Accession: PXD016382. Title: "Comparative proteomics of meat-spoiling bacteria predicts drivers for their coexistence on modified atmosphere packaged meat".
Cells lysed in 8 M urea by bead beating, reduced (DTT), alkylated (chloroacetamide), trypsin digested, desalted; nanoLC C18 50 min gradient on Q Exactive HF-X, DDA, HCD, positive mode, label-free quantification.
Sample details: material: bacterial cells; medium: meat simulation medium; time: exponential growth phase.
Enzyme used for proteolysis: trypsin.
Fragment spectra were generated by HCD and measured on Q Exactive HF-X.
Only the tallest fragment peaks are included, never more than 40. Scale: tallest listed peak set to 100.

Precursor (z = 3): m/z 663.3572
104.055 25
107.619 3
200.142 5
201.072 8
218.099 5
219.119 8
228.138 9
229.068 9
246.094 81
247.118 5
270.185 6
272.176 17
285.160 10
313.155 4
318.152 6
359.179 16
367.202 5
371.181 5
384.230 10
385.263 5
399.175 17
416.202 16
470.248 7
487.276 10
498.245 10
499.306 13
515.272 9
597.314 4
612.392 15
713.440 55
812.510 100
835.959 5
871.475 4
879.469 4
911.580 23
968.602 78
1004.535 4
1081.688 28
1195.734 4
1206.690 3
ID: M(+15.99)VAPVLDEISEELGDKVK (confidence 60%)
Observed mass: 1987.050 Da
Fragment assignments: 104.06 immonium M | 219.12 a2 | 318.15 b3 | 835.96 y15 2+ | 871.48 y16 2+ | 1004.54 y9